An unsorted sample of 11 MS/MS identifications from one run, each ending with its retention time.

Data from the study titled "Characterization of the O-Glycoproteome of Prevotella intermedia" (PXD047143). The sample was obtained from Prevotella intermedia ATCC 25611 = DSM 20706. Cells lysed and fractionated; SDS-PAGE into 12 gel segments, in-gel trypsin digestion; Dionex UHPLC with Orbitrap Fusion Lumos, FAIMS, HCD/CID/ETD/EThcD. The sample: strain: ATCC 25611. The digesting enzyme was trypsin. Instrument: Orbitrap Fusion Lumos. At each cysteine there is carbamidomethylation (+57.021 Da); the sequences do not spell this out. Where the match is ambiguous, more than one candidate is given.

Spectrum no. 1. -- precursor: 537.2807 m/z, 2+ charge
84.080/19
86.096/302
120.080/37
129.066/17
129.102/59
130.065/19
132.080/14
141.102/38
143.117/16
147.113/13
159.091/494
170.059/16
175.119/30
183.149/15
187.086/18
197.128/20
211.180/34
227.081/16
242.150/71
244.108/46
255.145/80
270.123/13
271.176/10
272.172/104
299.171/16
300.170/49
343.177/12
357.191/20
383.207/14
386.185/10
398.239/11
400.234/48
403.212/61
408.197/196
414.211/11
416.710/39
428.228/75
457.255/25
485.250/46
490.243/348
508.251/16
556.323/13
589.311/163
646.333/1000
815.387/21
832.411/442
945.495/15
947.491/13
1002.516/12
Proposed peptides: {"AGLWGVSMPR": 0.99}
Ion assignments: 646.33 is y6, 159.09 is imm(W), 832.41 is y7, 490.24 is y4, 86.10 is imm(L/I), 408.20 is y7-NH3++, 589.31 is y5, 272.17 is y2, 255.15 is y2-NH3, 428.23 is b4, 242.15 is b3, 403.21 is y3, 300.17 is internal LW, 400.23 is a4, 244.11 is internal WG, 485.25 is b5, 416.71 is y7++, 175.12 is y1, 457.26 is a5, 815.39 is y7-NH3, 357.19 is internal GLW, 129.07 is b2, 945.50 is y8, 1002.52 is y9, 343.18 is internal WGV, 414.21 is internal GLWG, 386.19 is y3-NH3
Retention time: 42.2 min

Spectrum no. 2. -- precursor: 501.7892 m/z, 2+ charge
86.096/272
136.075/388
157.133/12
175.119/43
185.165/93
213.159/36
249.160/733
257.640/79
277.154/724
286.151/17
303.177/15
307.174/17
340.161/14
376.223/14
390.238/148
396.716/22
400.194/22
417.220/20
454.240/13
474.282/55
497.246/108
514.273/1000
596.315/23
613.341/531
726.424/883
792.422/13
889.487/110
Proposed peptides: {"LYIVPNQR": 0.99}
Ion assignments: 514.27 is y4, 726.42 is y6, 249.16 is a2, 277.15 is b2, 613.34 is y5, 136.08 is imm(Y), 86.10 is imm(L/I), 390.24 is b3, 889.49 is y7, 497.25 is y4-NH3, 185.17 is internal IV-CO, 257.64 is y4++, 175.12 is y1, 213.16 is internal IV, 596.32 is y5-NH3, 400.19 is y3-NH3, 417.22 is y3, 307.17 is y5++, 286.15 is y2-NH3, 303.18 is y2, 340.16 is internal PNQ, 376.22 is internal YIV
Retention time: 31.1 min

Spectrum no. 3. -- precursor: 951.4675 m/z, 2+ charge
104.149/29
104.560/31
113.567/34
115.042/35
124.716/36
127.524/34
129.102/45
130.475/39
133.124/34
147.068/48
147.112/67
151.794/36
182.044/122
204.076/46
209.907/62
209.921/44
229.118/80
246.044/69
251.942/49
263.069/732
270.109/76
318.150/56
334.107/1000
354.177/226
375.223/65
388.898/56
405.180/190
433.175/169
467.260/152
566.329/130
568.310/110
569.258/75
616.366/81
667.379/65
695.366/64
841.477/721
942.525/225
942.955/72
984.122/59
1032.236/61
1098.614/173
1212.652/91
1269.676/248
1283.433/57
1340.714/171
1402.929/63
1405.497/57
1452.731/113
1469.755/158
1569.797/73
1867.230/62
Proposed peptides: {"DM(+15.99)AVEAGNGVTPQQLVEK": 0.99}
Ion assignments: 334.11 is b3, 263.07 is b2, 841.48 is y7, 1269.68 is y12, 354.18 is internal PQQ, 942.53 is y8, 405.18 is a4, 1098.61 is y10, 1340.71 is y13, 433.18 is b4, 1469.76 is y14, 467.26 is internal PQQL, 566.33 is internal PQQLV, 1452.73 is y14-NH3, 1212.65 is y11, 616.37 is y5, 229.12 is internal VE, 270.11 is b3-CH4SO, 569.26 is b6-CH4SO, 942.96 is p-NH3++, 147.11 is y1, 375.22 is y3, 318.15 is internal M(+15.99)AV, 129.10 is y1-H2O
Retention time: 37.6 min

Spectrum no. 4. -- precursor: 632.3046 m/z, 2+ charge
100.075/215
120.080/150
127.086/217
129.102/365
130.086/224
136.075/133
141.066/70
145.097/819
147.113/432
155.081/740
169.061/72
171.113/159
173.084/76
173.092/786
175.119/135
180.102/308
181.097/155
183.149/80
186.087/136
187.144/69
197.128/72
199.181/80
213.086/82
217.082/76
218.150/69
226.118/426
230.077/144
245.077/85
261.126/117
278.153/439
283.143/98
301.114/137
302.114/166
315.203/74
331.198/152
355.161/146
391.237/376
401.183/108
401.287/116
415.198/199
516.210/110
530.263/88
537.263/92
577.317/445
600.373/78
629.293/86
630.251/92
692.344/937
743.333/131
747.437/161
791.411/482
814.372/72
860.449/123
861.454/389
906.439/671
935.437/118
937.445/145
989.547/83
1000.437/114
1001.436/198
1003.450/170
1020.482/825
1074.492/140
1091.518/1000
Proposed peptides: {"ATANDVDWLMK": 0.99}
Ion assignments: 1091.52 is y9, 692.34 is y5, 1020.48 is y8, 145.10 is a2, 173.09 is b2, 155.08 is b2-H2O, 906.44 is y7, 791.41 is y6, 577.32 is y4, 278.15 is y2, 147.11 is y1, 226.12 is b3-H2O, 391.24 is y3, 129.10 is y1-H2O, 130.09 is y1-NH3, 415.20 is internal DWL, 1003.45 is y8-NH3, 302.11 is internal DW, 230.08 is internal ND, 1074.49 is y9-NH3, 301.11 is internal AND, 186.09 is internal AN, 261.13 is y2-NH3, 516.21 is internal DVDW, 401.18 is internal VDW, 537.26 is y9-H2O++
Retention time: 41.8 min

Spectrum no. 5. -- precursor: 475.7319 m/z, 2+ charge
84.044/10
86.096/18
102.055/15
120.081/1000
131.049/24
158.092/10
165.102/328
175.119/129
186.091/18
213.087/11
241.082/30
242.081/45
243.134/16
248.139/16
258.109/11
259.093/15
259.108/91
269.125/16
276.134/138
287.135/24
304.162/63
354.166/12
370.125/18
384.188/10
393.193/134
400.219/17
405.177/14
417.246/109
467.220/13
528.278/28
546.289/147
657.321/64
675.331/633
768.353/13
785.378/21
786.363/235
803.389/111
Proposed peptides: {"FQEELER": 0.99}
Ion assignments: 120.08 is imm(F), 675.33 is y5, 786.36 is y6-NH3, 546.29 is y4, 276.13 is b2, 393.19 is y6-H2O++, 175.12 is y1, 803.39 is y6, 417.25 is y3, 259.11 is b2-NH3, 657.32 is y5-H2O, 304.16 is y2, 241.08 is internal EE-H2O, 528.28 is y4-H2O, 287.14 is y2-NH3, 785.38 is y6-H2O, 86.10 is imm(L/I), 400.22 is y3-NH3, 243.13 is internal EL, 248.14 is a2, 259.09 is internal EE, 102.06 is imm(E), 405.18 is b3, 467.22 is p-NH3++, 258.11 is internal QE, 84.04 is imm(E-H2O), 158.09 is y1-NH3
Retention time: 26.3 min

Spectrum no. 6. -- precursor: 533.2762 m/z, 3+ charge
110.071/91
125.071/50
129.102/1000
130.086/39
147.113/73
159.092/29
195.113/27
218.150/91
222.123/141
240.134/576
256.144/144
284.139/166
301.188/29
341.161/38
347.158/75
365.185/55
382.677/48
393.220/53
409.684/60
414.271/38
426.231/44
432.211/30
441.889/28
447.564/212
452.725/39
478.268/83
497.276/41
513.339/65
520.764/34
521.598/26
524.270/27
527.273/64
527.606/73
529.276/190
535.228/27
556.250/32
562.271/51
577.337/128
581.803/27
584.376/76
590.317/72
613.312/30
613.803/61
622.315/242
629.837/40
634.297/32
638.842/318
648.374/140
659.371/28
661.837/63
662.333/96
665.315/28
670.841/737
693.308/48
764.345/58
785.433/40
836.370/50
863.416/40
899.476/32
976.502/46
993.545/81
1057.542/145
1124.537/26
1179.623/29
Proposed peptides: {"EKPWGTNHAVLM(+15.99)AK": 0.99}
Ion assignments: 129.10 is y1-H2O, 670.84 is y12++, 240.13 is b2-H2O, 638.84 is y12-CH4SO++, 622.32 is y11++, 447.56 is y12+++, 529.28 is y10++, 284.14 is internal PW, 1057.54 is y10, 256.14 is internal PW-CO, 648.37 is y6, 577.34 is y5, 662.33 is y12-NH3++, 218.15 is y2, 110.07 is imm(H), 478.27 is y4, 993.55 is y10-CH4SO, 584.38 is y6-CH4SO, 147.11 is y1, 527.61 is p-H2O+++ iso1, 590.32 is y11-CH4SO++, 513.34 is y5-CH4SO, 527.27 is p-H2O+++, 661.84 is y12-H2O++, 613.80 is y11-NH3++, 365.19 is y3, 393.22 is y7++, 693.31 is internal PWGTNH, 497.28 is y10-CH4SO++, 785.43 is y7, 130.09 is y1-NH3, 341.16 is internal PWG, 414.27 is y4-CH4SO, 520.76 is y10-NH3++, 556.25 is internal PWGTN, 899.48 is y8, 613.31 is y11-H2O++, 1179.62 is y11-CH4SO, 159.09 is imm(W), 301.19 is y3-CH4SO
Retention time: 24.9 min

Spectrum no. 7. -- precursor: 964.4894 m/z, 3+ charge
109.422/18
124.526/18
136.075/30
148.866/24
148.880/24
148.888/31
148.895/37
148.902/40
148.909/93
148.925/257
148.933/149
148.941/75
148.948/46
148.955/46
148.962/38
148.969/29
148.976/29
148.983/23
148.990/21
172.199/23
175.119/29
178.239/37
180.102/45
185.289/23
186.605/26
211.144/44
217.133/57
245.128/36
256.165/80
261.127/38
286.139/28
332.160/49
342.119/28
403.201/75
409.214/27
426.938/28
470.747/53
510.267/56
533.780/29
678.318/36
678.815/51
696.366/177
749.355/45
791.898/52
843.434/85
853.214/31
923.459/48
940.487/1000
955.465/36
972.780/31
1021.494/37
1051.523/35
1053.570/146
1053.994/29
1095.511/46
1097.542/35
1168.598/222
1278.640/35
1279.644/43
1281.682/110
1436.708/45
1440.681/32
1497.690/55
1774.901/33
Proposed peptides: {"AALM(+15.99)SASGIHAAIDDGLLDIPFSVTSFR": 0.99}
Ion assignments: 940.49 is y8, 1168.60 is y10, 696.37 is y6, 1053.57 is y9, 1281.68 is y11, 843.43 is y7, 256.17 is b3, 403.20 is b4, 217.13 is internal PF-CO, 510.27 is y4, 1497.69 is b16, 470.75 is y8++, 332.16 is internal PFS, 923.46 is y8-NH3, 749.36 is b16++, 211.14 is internal IP, 261.13 is internal LM(+15.99), 245.13 is internal PF, 955.47 is b10, 1097.54 is b12, 1774.90 is b19-CH4SO, 1440.68 is b15, 175.12 is y1, 286.14 is internal DGL
Retention time: 56.9 min

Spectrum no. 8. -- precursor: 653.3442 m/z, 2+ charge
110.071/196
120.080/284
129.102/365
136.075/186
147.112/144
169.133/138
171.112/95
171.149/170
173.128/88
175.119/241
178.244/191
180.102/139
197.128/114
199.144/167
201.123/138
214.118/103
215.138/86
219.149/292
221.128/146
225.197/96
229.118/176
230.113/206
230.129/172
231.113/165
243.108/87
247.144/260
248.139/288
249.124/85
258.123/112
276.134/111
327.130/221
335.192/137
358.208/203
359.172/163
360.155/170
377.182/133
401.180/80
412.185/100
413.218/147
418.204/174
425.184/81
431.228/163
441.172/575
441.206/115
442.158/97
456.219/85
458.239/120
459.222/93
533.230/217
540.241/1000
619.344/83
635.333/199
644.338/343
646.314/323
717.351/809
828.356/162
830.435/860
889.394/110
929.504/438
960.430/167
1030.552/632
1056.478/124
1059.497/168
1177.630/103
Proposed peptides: {"QFTVLALDNER": 0.99}
Ion assignments: 830.44 is y7, 717.35 is y6, 1030.55 is y9, 929.50 is y8, 644.34 is p-H2O++, 646.31 is y5, 248.14 is a2, 120.08 is imm(F), 175.12 is y1, 533.23 is y4, 229.12 is internal LD, 418.20 is y3, 360.16 is b3-NH3, 231.11 is internal FT-H2O, 359.17 is b3-H2O, 221.13 is internal FT-CO, 201.12 is internal TV, 377.18 is b3, 458.24 is b4-H2O, 258.12 is b2-H2O, 276.13 is b2, 1177.63 is y10, 459.22 is b4-NH3, 173.13 is internal TV-CO, 249.12 is internal FT, 401.18 is y3-NH3
Retention time: 42.2 min

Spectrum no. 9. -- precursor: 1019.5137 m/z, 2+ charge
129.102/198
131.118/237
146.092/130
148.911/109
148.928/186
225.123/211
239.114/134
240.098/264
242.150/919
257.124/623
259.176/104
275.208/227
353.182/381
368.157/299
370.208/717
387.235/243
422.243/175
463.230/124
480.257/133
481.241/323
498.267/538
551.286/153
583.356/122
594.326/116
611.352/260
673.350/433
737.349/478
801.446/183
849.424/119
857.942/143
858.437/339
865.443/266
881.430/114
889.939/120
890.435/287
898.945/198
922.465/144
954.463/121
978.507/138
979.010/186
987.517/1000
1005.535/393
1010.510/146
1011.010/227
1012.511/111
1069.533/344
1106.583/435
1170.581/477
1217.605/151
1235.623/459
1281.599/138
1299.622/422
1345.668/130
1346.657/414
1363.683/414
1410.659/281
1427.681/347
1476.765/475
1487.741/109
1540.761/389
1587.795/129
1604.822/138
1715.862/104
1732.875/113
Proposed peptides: {"LQQQLQETGFKGEEM(+15.99)KK": 0.99}
Ion assignments: 987.52 is p-CH4SO++, 242.15 is b2, 370.21 is b3, 257.12 is internal QQ, 498.27 is b4, 737.35 is y6, 1170.58 is y10, 1476.77 is y13-CH4SO, 1235.62 is y11-CH4SO, 1106.58 is y10-CH4SO, 673.35 is y6-CH4SO, 1299.62 is y11, 1363.68 is y12-CH4SO, 1005.54 is y9-CH4SO, 1540.76 is y13, 353.18 is b3-NH3, 1427.68 is y12, 1069.53 is y9, 481.24 is b4-NH3, 890.44 is y15-NH3++, 1410.66 is y12-NH3, 865.44 is y7, 611.35 is b5, 1011.01 is p-NH3++, 275.21 is y2, 225.12 is b2-NH3, 129.10 is y1-H2O, 898.95 is y15++, 801.45 is y7-CH4SO, 422.24 is y3, 551.29 is y4, 1010.51 is p-H2O++, 1604.82 is y14-CH4SO, 480.26 is b4-H2O, 583.36 is a5, 954.46 is y16-NH3++, 889.94 is y15-H2O++, 594.33 is b5-NH3, 1732.88 is y15-CH4SO, 1012.51 is y8, 1487.74 is b13
Retention time: 23.6 min

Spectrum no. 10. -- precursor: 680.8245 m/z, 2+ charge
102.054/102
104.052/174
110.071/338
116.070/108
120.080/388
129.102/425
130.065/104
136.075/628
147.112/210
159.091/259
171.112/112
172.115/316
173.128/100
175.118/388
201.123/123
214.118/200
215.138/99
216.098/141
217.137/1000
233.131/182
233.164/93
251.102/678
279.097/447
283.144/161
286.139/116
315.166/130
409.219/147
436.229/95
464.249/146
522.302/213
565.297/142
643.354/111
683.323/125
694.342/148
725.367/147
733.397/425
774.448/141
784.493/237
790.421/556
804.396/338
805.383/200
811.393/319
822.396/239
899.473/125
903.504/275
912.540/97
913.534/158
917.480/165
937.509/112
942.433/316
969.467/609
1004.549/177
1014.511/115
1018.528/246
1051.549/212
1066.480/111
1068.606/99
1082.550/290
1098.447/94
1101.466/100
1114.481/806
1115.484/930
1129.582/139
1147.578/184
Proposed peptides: {"DYLFQETGPYK": 0.99}
Ion assignments: 251.10 is a2, 136.08 is imm(Y), 969.47 is y8, 279.10 is b2, 129.10 is y1-H2O, 120.08 is imm(F), 1082.55 is y9, 822.40 is y7, 147.11 is y1, 694.34 is y6, 464.25 is y4, 565.30 is y5, 102.05 is imm(E)
Retention time: 44.9 min

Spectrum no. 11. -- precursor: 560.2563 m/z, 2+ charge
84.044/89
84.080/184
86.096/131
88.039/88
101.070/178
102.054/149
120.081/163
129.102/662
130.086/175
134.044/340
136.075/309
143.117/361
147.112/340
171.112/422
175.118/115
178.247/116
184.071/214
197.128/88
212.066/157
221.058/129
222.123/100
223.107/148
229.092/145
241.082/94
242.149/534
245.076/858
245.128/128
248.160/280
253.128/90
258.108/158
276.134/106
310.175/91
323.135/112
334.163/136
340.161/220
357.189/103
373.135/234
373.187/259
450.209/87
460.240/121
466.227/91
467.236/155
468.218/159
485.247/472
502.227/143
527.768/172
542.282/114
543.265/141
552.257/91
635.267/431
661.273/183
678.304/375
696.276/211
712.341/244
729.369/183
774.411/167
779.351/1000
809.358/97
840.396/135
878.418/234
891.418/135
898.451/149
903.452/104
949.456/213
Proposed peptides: {"NNKQPFQED": 0.98}
Ion assignments: 245.08 is y2-H2O, 485.25 is b4, 635.27 is y5, 134.04 is y1, 373.19 is internal QPF, 712.34 is b6-NH3, 373.14 is y3-H2O, 340.16 is b3-NH3, 84.08 is imm(K-NH3), 729.37 is b6, 101.07 is imm(Q), 120.08 is imm(F), 468.22 is b4-NH3, 212.07 is b2-NH3, 467.24 is b4-H2O, 102.05 is imm(E), 229.09 is b2, 502.23 is internal PFQE, 891.42 is y7, 840.40 is b7-NH3, 357.19 is b3, 84.04 is imm(E-H2O), 88.04 is imm(D)
Probably mixed in: GLAVTGEGNSSK/2 at m/z 560.28, with 147.11 is y1, 171.11 is b2, 242.15 is b3, 678.30 is y7, 779.35 is y8, 878.42 is y9, 949.46 is y10
Retention time: 22.9 min